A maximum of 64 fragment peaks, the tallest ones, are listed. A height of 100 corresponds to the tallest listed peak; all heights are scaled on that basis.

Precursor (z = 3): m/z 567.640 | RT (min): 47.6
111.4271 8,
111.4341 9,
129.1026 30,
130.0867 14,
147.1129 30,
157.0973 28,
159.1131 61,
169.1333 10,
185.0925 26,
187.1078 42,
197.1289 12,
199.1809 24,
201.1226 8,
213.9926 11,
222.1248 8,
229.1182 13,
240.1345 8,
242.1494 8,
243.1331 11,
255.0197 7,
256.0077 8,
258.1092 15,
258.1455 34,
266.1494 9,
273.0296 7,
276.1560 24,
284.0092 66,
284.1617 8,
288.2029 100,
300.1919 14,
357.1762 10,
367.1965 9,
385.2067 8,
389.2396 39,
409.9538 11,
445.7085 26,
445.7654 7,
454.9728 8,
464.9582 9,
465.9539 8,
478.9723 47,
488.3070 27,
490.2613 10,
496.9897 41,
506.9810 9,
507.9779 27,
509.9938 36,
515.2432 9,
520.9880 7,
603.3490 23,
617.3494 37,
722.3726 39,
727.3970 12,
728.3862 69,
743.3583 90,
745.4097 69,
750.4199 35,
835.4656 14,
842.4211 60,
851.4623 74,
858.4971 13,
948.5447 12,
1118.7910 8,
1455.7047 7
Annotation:
129.1026,y1-H2O
130.0867,y1-NH3
147.1129,y1
185.0925,b3-NH3++
240.1345,b2-NH3
258.1455,y2-H2O
276.1560,y2
357.1762,internal-QEV
389.2396,y3
488.3070,y4
515.2432,b4
617.3494,y5
722.3726,y12++
727.3970,y6-H2O
728.3862,y6-NH3
743.3583,b6
745.4097,y6
842.4211,b7
858.4971,y7
Best candidate: KQEEIDVIQEVLEK picked at isotope +1 (0.90)
Monoisotopic mass: 1698.9040 Da; Intensity explained: 41%; Cleavages seen: 10 of 13; Precursor neutral mass: 1699.898 Da (M+1 peak); Order taken from the database: K1-Q2, I5-D6

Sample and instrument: Sampled organism(s): Homo sapiens. The protease here was trypsin. MS/MS fragmentation: HCD.